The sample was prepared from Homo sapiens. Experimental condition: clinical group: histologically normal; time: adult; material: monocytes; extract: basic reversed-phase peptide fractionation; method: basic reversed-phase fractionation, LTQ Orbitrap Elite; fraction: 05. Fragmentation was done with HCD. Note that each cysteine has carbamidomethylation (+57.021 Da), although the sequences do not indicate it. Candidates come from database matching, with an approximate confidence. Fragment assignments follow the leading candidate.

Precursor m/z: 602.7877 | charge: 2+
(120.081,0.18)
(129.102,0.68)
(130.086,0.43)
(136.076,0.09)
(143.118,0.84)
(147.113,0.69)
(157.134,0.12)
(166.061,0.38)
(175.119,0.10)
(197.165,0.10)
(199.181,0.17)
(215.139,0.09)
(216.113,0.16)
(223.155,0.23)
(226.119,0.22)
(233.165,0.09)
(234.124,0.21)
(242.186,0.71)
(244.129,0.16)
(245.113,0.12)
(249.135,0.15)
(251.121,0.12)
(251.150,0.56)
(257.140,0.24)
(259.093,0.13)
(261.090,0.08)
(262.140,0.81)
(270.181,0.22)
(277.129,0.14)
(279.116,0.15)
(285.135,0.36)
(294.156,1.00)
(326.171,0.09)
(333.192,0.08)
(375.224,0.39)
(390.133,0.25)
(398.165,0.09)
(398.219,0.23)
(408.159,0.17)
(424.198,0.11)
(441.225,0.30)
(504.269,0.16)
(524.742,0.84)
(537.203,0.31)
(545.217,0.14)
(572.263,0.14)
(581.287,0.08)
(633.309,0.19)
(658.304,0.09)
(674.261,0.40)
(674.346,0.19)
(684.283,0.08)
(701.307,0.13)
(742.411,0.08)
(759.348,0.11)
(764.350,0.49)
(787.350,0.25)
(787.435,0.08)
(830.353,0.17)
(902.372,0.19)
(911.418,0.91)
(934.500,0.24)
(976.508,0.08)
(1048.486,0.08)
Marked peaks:
120.081 → immonium F
129.102 → a1
130.086 → y1-NH3
147.113 → y1
244.129 → y2-H2O
245.113 → y2-NH3
251.121 → internal-FM-CO
257.140 → internal-HF-CO
259.093 → internal-EE
261.090 → internal-ME
262.140 → y2
279.116 → internal-FM
285.135 → internal-HF
294.156 → b2
375.224 → y3
390.133 → internal-MEE
408.159 → internal-FME
441.225 → b3
504.269 → y4
524.742 → y8^2+
537.203 → internal-FMEE
545.217 → internal-HFME
572.263 → b4
633.309 → y5
701.307 → b5
764.350 → y6
830.353 → b6
911.418 → y7
1048.486 → y8
Putative peptide: [Carbamyl]-IHFMEEIDK (very strong)
PTMs: carbamylation on the N-terminus; Theoretical neutral mass: 1203.5594 Da; Share of listed intensity explained: 58%; Protein: Actin-related protein 2/3 complex subunit 4 (ARPC4, P59998); Taxon: Homo sapiens; Neutral mass: 1203.561 Da; Residues the ladder does not order: none